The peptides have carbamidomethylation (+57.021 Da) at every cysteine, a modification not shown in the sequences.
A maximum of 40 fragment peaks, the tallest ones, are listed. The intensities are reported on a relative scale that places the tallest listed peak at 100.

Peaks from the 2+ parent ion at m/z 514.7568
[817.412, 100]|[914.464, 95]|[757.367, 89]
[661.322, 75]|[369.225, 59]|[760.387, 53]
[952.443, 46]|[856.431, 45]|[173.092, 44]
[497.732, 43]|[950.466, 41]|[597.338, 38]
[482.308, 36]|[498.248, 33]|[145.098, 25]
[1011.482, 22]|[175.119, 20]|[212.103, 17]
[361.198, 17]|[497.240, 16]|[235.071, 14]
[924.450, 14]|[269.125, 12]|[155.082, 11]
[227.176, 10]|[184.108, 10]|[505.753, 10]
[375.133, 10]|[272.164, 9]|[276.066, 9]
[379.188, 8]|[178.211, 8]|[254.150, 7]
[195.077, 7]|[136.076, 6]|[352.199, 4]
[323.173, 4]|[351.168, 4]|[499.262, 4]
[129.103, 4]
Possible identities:
1) NPGVYHWR (99%)
Calculated monoisotopic mass: 1027.4988 Da; Precursor mass error: +0.2 ppm; Intensity explained: 41%; Backbone bonds with an ion: 6 of 7; Protein: glutamate synthase (NADH) (LOC113502498, A0A7E5WIC2); Observed mass: 1027.499 Da
Assignments: 175.119 y1+; 361.198 y2+; 661.322 y4+; 760.387 y5+; 817.412 y6+; 914.464 y7+; 212.103 b2+; 269.125 b3+; 195.077 b2-NH3+; 351.168 b4-NH3+; 184.108 a2+; 505.753 prec-H2O++; 155.082 internal-PG; 254.150 internal-PGV; 136.076 immonium Y

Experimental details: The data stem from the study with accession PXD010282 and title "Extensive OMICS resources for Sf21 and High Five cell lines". Organisms in this study: Spodoptera frugiperda and Trichoplusia ni. Sample conditions: strain: High Five; material: cells; extract: tryptic peptides, high pH reversed-phase prefractionated; method: MaxQuant Andromeda peak list, HCD FTMS. Protease: trypsin. Fragment peaks have been charge-reduced to 1+ wherever their charge could be determined.